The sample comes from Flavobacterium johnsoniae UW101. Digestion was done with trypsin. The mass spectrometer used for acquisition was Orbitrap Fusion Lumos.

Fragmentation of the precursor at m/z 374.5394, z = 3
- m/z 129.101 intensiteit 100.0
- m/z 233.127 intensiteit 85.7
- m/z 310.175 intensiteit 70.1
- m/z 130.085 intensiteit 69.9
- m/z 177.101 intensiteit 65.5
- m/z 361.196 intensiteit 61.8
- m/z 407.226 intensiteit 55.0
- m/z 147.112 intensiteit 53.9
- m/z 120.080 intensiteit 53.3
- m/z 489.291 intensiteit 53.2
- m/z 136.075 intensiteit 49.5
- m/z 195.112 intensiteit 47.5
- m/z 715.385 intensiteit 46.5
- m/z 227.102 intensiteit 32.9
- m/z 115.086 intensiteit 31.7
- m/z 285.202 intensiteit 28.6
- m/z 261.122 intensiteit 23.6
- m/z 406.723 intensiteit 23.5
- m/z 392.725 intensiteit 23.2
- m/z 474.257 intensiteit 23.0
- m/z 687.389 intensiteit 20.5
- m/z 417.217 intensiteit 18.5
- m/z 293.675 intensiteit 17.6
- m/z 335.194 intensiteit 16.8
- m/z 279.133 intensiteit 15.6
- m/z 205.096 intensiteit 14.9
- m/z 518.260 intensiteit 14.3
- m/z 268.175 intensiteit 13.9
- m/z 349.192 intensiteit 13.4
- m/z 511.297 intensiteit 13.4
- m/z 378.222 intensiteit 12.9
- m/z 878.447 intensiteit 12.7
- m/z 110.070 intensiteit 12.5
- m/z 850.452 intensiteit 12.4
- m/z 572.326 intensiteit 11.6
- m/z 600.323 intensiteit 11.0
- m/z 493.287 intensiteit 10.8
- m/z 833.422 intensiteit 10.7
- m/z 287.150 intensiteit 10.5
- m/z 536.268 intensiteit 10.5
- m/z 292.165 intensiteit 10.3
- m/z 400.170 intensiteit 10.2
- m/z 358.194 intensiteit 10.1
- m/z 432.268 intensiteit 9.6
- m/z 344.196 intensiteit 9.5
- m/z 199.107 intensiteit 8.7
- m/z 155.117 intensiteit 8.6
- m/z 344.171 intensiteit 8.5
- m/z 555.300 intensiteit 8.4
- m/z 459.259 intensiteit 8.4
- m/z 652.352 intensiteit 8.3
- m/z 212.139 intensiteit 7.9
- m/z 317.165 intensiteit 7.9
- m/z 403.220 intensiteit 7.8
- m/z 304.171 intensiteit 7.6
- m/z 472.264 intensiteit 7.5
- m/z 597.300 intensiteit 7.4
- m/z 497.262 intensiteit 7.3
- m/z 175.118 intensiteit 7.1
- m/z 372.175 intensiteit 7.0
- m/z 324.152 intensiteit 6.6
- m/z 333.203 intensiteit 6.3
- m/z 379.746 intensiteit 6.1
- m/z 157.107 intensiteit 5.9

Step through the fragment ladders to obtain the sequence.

The neutral mass is 1120.596 Da for the 3+ precursor at m/z 374.5394.

Take water plus a proton (19.018) as the start and read the y series from the C-terminus:
y1 147.112: +128.094 = K
y2 310.175: +163.063 = Y
y3 407.226: +97.051 = P
y4 536.268: +129.042 = E
Gap from the last y ion to MH+: 585.34 = an unassigned stretch

b series, read from the N-terminus, starting from a proton (1.007):
b2 205.096: +204.089 = a gap consistent with F + G
b3 361.196: +156.100 = R
b4 489.291: +128.095 = K
b6 715.385: +226.094 = a gap consistent with E + P
From the last b ion to the whole peptide (MH+, less water): 388.21 = an unassigned stretch

b 489.291 plus y 536.268 differs from the neutral mass plus two protons by 97.05 = P

Combined: <gap 204.089>RKPEPYK. These steps give only the mass of each gap.

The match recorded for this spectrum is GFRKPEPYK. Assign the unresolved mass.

GF weighs 204.090, for the gap of 204.089.
The whole peptide comes to 1120.603 Da, against 1120.596 measured.

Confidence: confident
Fragment assignments: [(147.112, "y1"), (310.175, "y2"), (407.226, "y3"), (536.268, "y4"), (317.165, "y5^2"), (459.259, "y7^2"), (205.096, "b2"), (361.196, "b3"), (489.291, "b4"), (293.675, "b5^2"), (715.385, "b6"), (358.194, "b6^2"), (406.723, "b7^2"), (129.101, "y1-18"), (130.085, "y1-17"), (292.165, "y2-18"), (518.260, "y4-18"), (344.171, "b3-17"), (472.264, "b4-17"), (349.192, "b6-18^2"), (177.101, "a2"), (333.203, "a3"), (687.389, "a6"), (199.107, "int. PE-28"), (227.102, "int. PE"), (233.127, "int. PY-28"), (261.122, "int. PY"), (285.202, "int. RK"), (324.152, "int. PEP"), (432.268, "int. FRK"), (511.297, "int. RKPE"), (120.080, "F immonium"), (136.075, "Y immonium")]